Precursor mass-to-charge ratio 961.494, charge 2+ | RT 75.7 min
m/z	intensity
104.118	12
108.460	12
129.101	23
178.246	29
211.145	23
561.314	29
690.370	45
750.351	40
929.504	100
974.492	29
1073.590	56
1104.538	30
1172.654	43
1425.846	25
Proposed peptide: PLVGGHEGAGVVVGM[Oxidation]GENVK (0.90)
Modifications: oxidation on M15
Molecular formula: C82H136N24O27S
Cleavages seen: 6 of 19
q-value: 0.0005
Measured neutral mass: 1920.973 Da
Residues the ladder does not order: P1-L2, V3-H6, G8-V11, G14-K20
Interpreted peaks: 211.145 [b2]; 561.314 [b6]; 690.370 [b7]; 750.351 [y7]; 929.504 [precursor-CH4SO²⁺]; 974.492 [b11]; 1073.590 [b12]; 1172.654 [b13]

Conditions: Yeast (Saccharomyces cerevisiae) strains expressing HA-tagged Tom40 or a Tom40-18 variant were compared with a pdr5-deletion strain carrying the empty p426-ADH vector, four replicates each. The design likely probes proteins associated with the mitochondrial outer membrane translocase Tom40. Conditions of this sample: organism: Saccharomyces cerevisiae. Enzyme: trypsin. Acquired with HCD fragmentation.